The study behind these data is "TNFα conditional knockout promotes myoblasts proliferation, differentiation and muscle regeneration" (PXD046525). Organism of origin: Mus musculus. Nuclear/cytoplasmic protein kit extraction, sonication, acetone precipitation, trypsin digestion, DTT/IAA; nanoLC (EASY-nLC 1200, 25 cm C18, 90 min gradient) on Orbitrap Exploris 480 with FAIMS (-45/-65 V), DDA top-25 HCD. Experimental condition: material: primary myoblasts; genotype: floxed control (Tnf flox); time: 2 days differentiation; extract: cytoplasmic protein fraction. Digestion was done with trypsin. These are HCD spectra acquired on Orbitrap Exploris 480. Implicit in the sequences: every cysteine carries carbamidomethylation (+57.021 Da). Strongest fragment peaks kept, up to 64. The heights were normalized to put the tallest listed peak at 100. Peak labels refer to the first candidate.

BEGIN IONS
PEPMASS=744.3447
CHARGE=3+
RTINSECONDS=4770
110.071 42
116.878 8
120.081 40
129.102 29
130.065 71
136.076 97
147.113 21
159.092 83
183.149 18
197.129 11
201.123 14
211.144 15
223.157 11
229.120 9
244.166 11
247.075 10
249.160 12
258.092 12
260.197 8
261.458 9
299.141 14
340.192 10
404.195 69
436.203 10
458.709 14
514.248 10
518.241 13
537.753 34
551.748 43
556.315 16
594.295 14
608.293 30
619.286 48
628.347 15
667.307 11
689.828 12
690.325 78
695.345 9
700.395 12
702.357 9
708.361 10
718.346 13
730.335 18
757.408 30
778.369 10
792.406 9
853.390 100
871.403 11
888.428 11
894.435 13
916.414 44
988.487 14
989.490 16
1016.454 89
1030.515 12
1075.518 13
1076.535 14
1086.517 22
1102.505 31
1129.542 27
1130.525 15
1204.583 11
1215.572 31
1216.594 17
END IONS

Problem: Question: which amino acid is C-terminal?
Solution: It is lysine (K).

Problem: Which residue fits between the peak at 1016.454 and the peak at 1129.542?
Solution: A residue mass of 113.084, that of leucine or isoleucine (L/I), matches the observed gap of 113.088.

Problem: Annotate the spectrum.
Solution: y1 147.113 | y3 404.195 | y4 518.241 | y5 619.286 | y6 690.325 | y7 853.390 | y8 1016.454 | y9 1129.542 | b6 730.335 | b7 916.414 | b7++ 458.709 | b8 1102.505 | b8++ 551.748 | b9 1215.572 | b9++ 608.293 | b10++ 689.828 | y1-H2O 129.102 | int(PC) 258.092 | imm(H) 110.071 | imm(F) 120.081 | imm(Y) 136.076 | imm(W) 159.092

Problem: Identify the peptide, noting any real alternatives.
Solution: KDAHMFWWLYYATNPCK
Posterior probability: 99%